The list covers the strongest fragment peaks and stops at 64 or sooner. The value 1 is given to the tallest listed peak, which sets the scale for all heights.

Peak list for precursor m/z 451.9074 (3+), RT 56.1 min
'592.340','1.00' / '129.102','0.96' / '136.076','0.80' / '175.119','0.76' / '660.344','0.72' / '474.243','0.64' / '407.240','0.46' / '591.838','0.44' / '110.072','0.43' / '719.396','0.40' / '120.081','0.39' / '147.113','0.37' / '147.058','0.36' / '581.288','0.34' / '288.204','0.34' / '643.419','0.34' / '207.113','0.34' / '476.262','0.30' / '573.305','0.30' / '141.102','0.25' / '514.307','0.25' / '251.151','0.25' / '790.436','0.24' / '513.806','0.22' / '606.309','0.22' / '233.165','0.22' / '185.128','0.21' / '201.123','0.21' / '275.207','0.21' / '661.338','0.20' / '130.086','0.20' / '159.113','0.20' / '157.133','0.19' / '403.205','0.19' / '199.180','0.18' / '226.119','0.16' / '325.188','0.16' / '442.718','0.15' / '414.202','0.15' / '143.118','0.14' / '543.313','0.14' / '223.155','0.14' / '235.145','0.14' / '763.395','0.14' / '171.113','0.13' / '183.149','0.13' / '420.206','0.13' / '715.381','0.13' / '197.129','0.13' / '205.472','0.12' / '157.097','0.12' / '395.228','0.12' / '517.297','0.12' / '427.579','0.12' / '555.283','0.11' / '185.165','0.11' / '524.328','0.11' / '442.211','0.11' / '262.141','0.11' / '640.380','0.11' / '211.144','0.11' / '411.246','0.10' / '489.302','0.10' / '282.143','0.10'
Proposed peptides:
1) HIGVC[Propionamide]ISVANNR, probability 35%
2) HLGVC[Propionamide]ISVANNR, probability 35%
These differ only by I and L, which have the same mass.
Neutral mass: 1352.700 Da
Interpreted peaks for the leading candidate: 175.119 y1, 403.205 y3, 474.243 y4, 660.344 y6, 251.151 b2, 407.240 b4, 581.288 b5, 476.262 b9^2, 282.143 b5-H2O^2, 763.395 b7-H2O, 223.155 a2, 110.072 Imm-H

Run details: This one is from Homo sapiens. For digestion, trypsin was used. Acquisition details: instrument Q Exactive HF, fragmentation HCD.